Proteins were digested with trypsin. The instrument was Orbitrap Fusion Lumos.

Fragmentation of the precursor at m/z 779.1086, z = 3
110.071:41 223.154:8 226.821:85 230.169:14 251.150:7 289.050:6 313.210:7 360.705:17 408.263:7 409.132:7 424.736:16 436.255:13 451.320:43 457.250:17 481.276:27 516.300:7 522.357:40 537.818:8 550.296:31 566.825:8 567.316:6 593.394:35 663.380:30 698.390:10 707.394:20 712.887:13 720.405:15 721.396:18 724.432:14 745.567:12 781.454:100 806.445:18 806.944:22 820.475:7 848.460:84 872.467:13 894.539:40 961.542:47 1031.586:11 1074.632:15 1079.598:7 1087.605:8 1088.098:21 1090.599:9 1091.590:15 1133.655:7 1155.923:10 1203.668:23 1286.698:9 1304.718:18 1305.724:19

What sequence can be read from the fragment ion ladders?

Precursor m/z 779.1086 at 3+ works out to 2334.304 Da neutral mass.

y series from the C-terminal end, starting value H2O + H+ (19.018):
y1 451.320: +432.302 = K(+304.21)
y2 522.357: +71.037 = A
y3 593.394: +71.037 = A
y4 724.432: +131.038 = M
y5 781.454: +57.022 = G
y6 894.539: +113.085 = L/I
y7 1031.586: +137.047 = H
Between the last y ion and the whole peptide (MH+): 1303.73 = a gap, left open

The b series goes from the N-terminus, and its starting value is a proton (1.007):
b1 436.255: +435.248 = M with the terminal +304.21
b2 550.296: +114.041 = N
b3 663.380: +113.084 = L/I
b4 720.405: +57.025 = G
b5 848.460: +128.055 = Q
b6 961.542: +113.082 = L/I
b7 1074.632: +113.090 = L/I
b8 1203.668: +129.036 = E
b9 1304.718: +101.050 = T

[+304.2071]-MNIGQILETHLGMAAK[+304.2071] is the matched peptide, and its calculated mass is 2334.305 Da. Note that the steps do not separate L from I.

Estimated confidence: 99%
Fragment ions:
781.454 → y5
848.460 → b5
961.542 → b6
451.320 → y1
110.071 → immonium H
522.357 → y2
894.539 → y6
593.394 → y3
550.296 → b2
663.380 → b3
1203.668 → b8
806.944 → b12++ isotope
1305.724 → b9 isotope
721.396 → b10++
1304.718 → b9
806.445 → b12++
1074.632 → b7
720.405 → b4
724.432 → y4
436.255 → b1
1031.586 → y7
1286.698 → b9-H2O
223.154 → HL-CO internal
566.825 → y8++
251.150 → HL internal
516.300 → y7++
408.263 → a1